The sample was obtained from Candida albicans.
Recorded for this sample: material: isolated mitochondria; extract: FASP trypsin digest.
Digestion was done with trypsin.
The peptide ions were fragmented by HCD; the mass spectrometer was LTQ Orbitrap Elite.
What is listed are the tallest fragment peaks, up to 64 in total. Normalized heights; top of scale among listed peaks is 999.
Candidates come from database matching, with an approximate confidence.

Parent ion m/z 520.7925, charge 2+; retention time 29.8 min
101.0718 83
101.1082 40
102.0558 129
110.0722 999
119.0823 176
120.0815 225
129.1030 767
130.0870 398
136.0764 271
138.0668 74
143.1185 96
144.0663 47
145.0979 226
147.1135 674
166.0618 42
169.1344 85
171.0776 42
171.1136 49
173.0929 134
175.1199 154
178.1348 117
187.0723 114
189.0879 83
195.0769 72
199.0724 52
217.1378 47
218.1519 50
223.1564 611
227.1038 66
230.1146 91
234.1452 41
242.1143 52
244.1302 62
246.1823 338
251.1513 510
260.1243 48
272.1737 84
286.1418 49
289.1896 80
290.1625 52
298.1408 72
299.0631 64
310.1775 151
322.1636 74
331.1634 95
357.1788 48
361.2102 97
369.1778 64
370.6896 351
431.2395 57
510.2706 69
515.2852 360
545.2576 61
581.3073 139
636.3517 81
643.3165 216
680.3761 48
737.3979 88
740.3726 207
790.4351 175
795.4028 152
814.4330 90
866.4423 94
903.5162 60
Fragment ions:
| m/z | ion |
|---|---|
| 147.1135 | y1 +K |
| 246.1823 | y2 +V |
| 361.2102 | y3 +D |
| 790.4351 | y8 |
| 903.5162 | y9 +L |
| 251.1513 | b2 +HL |
| 510.2706 | b5 +STA |
| 581.3073 | b6 +A |
| 680.3761 | b7 +V |
| 795.4028 | b8 +D |
| 129.1030 | y1-H2O |
| 130.0870 | y1-NH3 |
| 223.1564 | a2 |
| 143.1185 | internal-AV-CO |
| 145.0979 | internal-TA-CO |
| 171.0776 | internal-ST-H2O |
| 171.1136 | internal-AV |
| 173.0929 | internal-TA |
| 189.0879 | internal-ST |
| 242.1143 | internal-STA-H2O |
| 244.1302 | internal-TAA |
| 260.1243 | internal-STA |
| 286.1418 | internal-AVD |
| 331.1634 | internal-STAA |
| 357.1788 | internal-AAVD |
| 101.1082 | K immonium |
| 110.0722 | H immonium |
Peptide: HLSTAAVDVK [high, 99%]
PTMs: none; Calculated mass: 1039.5662 Da; Cleavages seen: 7 of 9; Species: Candida albicans; Peptide ends: one end was not made by the enzyme; Order not fixed by the main ion series: S3-A5